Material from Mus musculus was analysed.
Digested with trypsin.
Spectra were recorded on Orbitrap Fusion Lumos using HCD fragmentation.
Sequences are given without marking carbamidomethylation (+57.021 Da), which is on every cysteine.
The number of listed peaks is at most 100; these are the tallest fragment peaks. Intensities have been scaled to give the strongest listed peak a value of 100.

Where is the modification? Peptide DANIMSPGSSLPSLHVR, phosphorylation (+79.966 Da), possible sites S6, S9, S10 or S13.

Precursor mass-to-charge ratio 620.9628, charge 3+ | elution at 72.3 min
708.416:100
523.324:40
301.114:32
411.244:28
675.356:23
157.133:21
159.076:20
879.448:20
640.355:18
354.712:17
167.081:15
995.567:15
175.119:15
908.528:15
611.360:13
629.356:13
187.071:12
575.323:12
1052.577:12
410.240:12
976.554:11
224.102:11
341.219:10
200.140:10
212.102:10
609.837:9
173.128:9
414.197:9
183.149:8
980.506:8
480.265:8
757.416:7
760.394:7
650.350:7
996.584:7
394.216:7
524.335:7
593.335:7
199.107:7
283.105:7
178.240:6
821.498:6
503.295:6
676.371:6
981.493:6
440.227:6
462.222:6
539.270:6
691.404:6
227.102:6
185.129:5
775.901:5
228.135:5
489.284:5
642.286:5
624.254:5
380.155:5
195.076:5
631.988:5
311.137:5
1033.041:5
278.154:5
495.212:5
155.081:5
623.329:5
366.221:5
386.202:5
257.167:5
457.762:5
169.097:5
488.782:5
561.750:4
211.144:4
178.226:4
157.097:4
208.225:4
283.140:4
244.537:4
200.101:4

S6 fits y11++ at 575.323, y9+ at 995.567 and y10+ at 1052.577; the alternative, S9, fails to. On the basis of y11++ at 575.323, y8+ at 908.528 and y9+ at 995.567, the site that fits is S6, not S10. For y6++ at 354.712, y6+ at 708.416 and y9+ at 995.567, S6 gives a match and placement on S13 gives none. The modification is on S6: DANIMS[+79.9663]PGSSLPSLHVR.

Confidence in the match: confident
Marked peaks: 155.081 -> internal-PG, 159.076 -> a2+, 175.119 -> y1+, 183.149 -> internal-LP-CO, 187.071 -> b2+, 200.140 -> internal-NI-CO, 211.144 -> internal-LP, 228.135 -> internal-NI, 283.105 -> b3-H2O+, 301.114 -> b3+, 354.712 -> y6++, 386.202 -> a4+, 394.216 -> y3-NH3+, 411.244 -> y3+, 414.197 -> b4+, 489.284 -> y9-H2O++, 524.335 -> y4+, 575.323 -> y11++, 609.837 -> y12-H3PO4++, 611.360 -> y5+, 675.356 -> y13-H3PO4++, 708.416 -> y6+, 821.498 -> y7+, 908.528 -> y8+, 995.567 -> y9+, 1052.577 -> y10+